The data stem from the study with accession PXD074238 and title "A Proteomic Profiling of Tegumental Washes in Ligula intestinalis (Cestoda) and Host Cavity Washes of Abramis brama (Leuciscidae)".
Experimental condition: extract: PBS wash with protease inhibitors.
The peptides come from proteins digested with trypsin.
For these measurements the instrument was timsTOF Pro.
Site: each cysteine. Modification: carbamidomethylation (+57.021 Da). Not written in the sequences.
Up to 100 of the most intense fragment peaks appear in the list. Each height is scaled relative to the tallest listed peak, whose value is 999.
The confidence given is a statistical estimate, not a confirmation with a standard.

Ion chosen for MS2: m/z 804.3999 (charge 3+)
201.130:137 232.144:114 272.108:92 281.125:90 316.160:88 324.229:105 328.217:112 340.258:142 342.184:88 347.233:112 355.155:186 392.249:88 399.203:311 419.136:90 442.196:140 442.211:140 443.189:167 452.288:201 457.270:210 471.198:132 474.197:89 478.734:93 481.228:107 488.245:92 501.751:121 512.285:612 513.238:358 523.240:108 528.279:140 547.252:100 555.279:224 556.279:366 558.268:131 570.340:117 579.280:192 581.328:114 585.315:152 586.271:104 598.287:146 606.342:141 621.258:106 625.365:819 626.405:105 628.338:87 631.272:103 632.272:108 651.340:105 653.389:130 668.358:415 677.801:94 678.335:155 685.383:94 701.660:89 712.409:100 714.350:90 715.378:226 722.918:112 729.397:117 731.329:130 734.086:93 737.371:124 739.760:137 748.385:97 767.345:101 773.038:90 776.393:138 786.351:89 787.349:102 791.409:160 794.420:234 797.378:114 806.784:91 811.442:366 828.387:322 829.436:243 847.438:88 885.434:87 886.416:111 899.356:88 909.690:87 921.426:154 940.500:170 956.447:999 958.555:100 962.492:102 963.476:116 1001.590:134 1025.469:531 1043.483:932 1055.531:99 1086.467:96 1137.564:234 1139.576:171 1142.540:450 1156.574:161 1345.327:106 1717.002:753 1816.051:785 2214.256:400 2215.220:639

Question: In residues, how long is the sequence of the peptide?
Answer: The peptide is 22 residues long.

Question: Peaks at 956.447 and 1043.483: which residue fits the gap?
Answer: Here the gap is 87.036, a match for serine (S) with its residue mass of 87.032.

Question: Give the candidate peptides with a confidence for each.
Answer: SPQELLCGASLISDEWILTAAH, probability 99%

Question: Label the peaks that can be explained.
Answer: 399.20 (y4); 442.20 (b4); 512.29 (y5); 555.28 (b5); 581.33 (int PQELL); 625.37 (y6); 651.34 (b6-NH3); 668.36 (b6); 811.44 (y7); 828.39 (b7); 940.50 (y8); 956.45 (b9); 1025.47 (b10-H2O); 1043.48 (b10); 1055.53 (y9); 1142.54 (y10); 1156.57 (b11)

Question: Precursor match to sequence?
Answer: The mass error is -2.5 ppm, as the calculated m/z is 804.4019.

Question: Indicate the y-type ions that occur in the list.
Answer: y4, y5, y6, y7, y8, y9 and y10.